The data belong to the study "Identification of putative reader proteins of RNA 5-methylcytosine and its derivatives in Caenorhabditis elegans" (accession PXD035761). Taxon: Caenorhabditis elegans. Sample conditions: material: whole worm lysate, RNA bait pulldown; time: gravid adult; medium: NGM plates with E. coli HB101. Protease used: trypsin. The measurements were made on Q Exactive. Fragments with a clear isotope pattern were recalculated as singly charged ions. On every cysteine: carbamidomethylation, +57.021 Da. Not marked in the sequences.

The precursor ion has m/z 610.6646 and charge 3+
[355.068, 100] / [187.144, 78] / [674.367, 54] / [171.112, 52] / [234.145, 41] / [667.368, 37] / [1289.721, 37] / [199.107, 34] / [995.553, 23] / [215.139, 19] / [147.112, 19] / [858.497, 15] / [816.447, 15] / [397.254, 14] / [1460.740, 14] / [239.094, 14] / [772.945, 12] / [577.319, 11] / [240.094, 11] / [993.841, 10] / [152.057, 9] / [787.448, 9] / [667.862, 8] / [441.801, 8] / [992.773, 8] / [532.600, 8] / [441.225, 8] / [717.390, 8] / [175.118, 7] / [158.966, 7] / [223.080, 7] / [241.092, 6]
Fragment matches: 147.112 -> y1; 234.145 -> y2; 577.319 -> y5; 674.367 -> y6; 787.448 -> y7; 858.497 -> y8; 995.553 -> y9; 816.447 -> y15²⁺; 199.107 -> b2; 171.112 -> a2
Proposed sequence: TPTAFAFVHAIPTLESK (0.99)
Mods: none
Chemical formula: C86H132N20O24
Calculated mass: 1828.9723 Da
Mass error: -0.2 ppm
Matched intensity: 39%
Bond coverage: 8 of 16
Species: Caenorhabditis elegans